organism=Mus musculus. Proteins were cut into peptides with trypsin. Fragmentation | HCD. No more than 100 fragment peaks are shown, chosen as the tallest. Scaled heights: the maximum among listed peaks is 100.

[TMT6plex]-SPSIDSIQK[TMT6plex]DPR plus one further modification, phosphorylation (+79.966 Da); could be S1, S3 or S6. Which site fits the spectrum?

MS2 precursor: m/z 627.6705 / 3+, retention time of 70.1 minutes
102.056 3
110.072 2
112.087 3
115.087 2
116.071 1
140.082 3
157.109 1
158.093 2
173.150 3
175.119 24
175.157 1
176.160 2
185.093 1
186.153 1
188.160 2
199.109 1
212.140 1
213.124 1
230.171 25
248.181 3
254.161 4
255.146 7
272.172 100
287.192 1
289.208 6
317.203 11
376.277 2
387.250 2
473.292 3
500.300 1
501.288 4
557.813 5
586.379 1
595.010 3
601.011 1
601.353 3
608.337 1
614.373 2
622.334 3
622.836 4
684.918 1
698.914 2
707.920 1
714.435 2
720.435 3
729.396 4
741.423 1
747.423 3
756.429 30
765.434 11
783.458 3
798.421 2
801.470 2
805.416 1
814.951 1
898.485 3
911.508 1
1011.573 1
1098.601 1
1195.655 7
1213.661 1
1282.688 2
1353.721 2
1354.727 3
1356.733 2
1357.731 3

The modified site is S6, giving [TMT6plex]-SPSIDS[Phospho]IQK[TMT6plex]DPR. ion(s): b3 at 501.288, b4 at 614.373 and b5 at 729.396 | fits: S6 | does not fit: S3. There is a fit between b1 at 317.203, b3 at 501.288 and b5 at 729.396 and S6, and none between b1 at 317.203, b3 at 501.288 and b5 at 729.396 and S1.

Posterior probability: 0.99
Fragment annotation: 175.119 = y1, 272.172 = y2, 317.203 = b1, 501.288 = b3, 614.373 = b4, 729.396 = b5, 805.416 = b10++, 157.109 = y1-H2O, 158.093 = y1-NH3, 254.161 = y2-H2O, 255.146 = y2-NH3, 798.421 = b6-H3PO4, 911.508 = b7-H3PO4, 698.914 = b9-H3PO4++, 756.429 = b10-H3PO4++, 289.208 = a1, 473.292 = a3, 586.379 = a4, 595.010 = parent-H3PO4+++, 185.093 = internal PS, 601.353 = internal QK[TMT6plex]D, 714.435 = internal IQK[TMT6plex]D, 112.087 = Imm-R-NH3, 230.171 = whole tag